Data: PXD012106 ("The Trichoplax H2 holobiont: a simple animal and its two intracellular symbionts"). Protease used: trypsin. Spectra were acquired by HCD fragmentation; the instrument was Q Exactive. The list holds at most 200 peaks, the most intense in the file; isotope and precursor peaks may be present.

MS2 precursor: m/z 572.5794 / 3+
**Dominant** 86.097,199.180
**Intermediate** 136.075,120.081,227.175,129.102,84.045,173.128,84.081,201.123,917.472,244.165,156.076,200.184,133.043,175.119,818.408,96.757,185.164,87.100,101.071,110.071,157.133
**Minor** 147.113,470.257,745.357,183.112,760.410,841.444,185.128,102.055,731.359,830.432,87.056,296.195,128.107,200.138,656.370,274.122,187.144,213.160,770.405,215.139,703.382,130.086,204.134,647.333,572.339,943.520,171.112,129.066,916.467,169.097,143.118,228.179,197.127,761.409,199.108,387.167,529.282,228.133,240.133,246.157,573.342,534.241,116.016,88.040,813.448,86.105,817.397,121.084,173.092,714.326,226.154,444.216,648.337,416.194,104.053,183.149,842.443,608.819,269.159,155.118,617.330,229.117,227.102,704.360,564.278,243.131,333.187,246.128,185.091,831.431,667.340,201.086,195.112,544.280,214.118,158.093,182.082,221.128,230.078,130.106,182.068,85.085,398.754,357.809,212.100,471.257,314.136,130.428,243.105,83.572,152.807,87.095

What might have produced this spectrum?
APAM(+15.99)FYQC(+57.02)SDIM(+15.99)IH
Match probability: 99%

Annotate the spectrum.
y_1 at 156.076 | y_2 at 269.159 | y_3 at 416.194 | y_4 at 529.282 | b_2 at 169.097 | b_3 at 240.133 | b_4 at 387.167 | b_5 at 534.241 | y_6-CH4SO at 667.340 | imm(Q-NH3) at 84.045 | imm(L/I) at 86.097 | imm(D) at 88.040 | imm(Q) at 101.071 | imm(M) at 104.053 | imm(H) at 110.071 | imm(F) at 120.081 | imm(C(cam)) at 133.043 | imm(Y) at 136.075 | imm(F) 13C at 121.084

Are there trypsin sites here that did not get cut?
None.

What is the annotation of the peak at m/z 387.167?
The peak at m/z 387.167 belongs to b_4, i.e. the first 4 residues (APAM), charge 1+.

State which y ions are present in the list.
y1, y2, y3 and y4.